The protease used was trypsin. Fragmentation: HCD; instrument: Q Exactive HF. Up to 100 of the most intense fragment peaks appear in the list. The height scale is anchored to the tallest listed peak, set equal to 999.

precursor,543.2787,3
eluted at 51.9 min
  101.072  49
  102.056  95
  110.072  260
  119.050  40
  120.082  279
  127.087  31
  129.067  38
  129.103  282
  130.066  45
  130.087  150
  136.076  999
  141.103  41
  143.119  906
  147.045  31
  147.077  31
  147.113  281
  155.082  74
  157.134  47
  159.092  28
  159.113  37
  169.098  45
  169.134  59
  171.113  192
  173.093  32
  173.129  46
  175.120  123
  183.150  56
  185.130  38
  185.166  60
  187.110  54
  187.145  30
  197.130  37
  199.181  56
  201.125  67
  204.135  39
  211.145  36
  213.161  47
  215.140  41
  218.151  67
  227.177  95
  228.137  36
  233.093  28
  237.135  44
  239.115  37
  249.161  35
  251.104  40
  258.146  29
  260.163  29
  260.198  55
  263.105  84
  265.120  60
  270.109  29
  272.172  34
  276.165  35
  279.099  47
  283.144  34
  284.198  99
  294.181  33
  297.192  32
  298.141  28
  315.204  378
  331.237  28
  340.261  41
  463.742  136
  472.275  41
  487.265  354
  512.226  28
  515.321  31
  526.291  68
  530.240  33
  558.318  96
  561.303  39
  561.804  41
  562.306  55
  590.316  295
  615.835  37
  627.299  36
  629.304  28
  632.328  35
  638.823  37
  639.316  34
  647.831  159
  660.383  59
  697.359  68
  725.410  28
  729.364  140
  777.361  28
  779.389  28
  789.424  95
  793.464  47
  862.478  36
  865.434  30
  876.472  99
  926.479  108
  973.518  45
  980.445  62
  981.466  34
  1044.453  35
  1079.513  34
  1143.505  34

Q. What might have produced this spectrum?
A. GLYDGPVHEVM[Oxidation]VPAK
Match probability: 99%

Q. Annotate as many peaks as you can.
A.
immonium Y	136.076
a2	143.119
y3	315.204
y11++	590.316
y1-H2O	129.103
y1	147.113
immonium H	110.072
b2	171.113
y12++	647.831
y1-NH3	130.087
y13++	729.364
y8++	463.742
y8	926.479
y11-CH4SO++	558.318
y7	789.424
immonium E	102.056
int(GP)	155.082
y13-CH4SO++	697.359
y2-NH3	201.125
y2	218.151
int(PV-CO)	169.134
y6	660.383
y10++ 13C	562.306
int(YD)	279.099
int(PA)	169.098
int(VH)	237.135
int(PA-CO)	141.103
y10++	561.804
int(YD-CO)	251.104
y5	561.303
int(PV)	197.130
y12-H2O++	638.823
y8-CH4SO	862.478
y12-NH3++	639.316
y3-H2O	297.192
int(GP-CO)	127.087
int(DGP)	270.109

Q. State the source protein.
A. Dihydropyrimidinase-related protein 4 (DPYSL4, O14531), residues 497 to 511.

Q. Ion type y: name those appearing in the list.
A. y1, y2, y3, y5, y6, y7, y8, y10, y11, y12 and y13.